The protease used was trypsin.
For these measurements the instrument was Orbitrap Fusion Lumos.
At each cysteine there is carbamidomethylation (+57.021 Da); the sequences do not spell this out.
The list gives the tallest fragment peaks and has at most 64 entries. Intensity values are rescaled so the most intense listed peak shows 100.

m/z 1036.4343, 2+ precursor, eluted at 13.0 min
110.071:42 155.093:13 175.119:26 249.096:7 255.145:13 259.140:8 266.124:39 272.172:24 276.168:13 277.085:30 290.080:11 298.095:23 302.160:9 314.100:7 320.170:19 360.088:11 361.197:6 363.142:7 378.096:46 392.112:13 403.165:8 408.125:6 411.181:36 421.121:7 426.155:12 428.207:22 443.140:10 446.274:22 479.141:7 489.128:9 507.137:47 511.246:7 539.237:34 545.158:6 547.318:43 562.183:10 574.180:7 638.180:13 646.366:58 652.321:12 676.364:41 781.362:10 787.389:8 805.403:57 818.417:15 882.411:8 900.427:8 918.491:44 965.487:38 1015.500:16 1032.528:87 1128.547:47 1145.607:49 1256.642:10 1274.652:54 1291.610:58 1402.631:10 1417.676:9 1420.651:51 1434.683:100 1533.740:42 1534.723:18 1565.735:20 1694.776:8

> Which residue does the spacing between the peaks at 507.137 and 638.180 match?
Observed difference: 131.043. Matching residue: methionine (M). Residue mass: 131.040.

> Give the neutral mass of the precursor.
First m/z − 1.00728, then × 2: 2070.854 Da.

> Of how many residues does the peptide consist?
It contains 17 residues.

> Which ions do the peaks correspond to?
y1 (175.12), y2 (276.17), y4 (446.27), y5 (547.32), y6 (676.36), y7 (805.40), y8 (918.49), y9 (1032.53), y10 (1145.61), y11 (1274.65), y12 (1434.68), y13 (1565.74), y14 (1694.78), b3 (378.10), b4 (507.14), b5 (638.18), y2-NH3 (259.14), y7-H2O (787.39), y9-NH3 (1015.50), y11-H2O (1256.64), y12-NH3 (1417.68), b3-CH4SO (314.10), b3-H2O (360.09), b4-CH4SO (443.14), b4-H2O (489.13), b5-CH4SO (574.18), a4 (479.14), int(M[Oxidation]E) (277.09), int(CE) (290.08), int(DM[Oxidation]E) (392.11), int(CEL) (403.17), int(M[Oxidation]EM) (408.13), int(EMC) (421.12)

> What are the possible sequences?
DDM[Oxidation]EMCELNLEETGLTR, probability 99%

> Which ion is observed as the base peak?
m/z 1434.683 = y12; the last 12 residues (CELNLEETGLTR), charge 1+.